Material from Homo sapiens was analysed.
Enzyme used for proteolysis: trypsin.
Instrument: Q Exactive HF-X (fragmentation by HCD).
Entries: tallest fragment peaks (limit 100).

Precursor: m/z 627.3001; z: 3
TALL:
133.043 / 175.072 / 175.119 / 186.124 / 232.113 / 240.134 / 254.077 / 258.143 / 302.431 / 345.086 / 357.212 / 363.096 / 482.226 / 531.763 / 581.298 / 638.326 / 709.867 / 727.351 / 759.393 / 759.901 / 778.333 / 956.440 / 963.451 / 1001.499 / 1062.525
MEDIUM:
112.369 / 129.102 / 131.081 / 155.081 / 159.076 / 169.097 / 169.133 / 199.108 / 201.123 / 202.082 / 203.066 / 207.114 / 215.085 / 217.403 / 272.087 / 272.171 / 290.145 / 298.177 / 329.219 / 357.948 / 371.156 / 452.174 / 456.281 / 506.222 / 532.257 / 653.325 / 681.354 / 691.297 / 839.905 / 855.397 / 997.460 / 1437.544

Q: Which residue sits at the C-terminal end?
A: Residue: arginine (R).

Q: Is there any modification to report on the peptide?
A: Yes. Modification(s): carbamidomethylation on C3 and carbamidomethylation on K10.

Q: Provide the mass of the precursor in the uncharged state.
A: 1878.878 Da [(m/z − 1.00728) × 3].

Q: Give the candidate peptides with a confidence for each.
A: {"DSC[Carbamidomethyl]VGSLVVK[Carbamidomethyl]SGQSEDR": "probable, 90%"}

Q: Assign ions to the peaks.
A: 133.043: imm C(cam); 175.072: a2; 175.119: y1; 201.123: internal SL; 203.066: b2; 240.134: internal GSL-H2O; 258.143: internal GSL; 290.145: y2; 345.086: b3-H2O; 357.212: internal VGSL; 363.096: b3; 482.226: y8^2; 506.222: y4; 531.763: y9^2; 581.298: y10^2; 681.354: y12^2; 691.297: y6; 709.867: y13^2; 759.393: y14^2; 759.901: y14^2+i; 778.333: y7; 963.451: y8; 1062.525: y9

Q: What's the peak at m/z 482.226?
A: The peak at m/z 482.226 is the ion y8^2, which here means the last 8 residues (KSGQSEDR), charge 2+.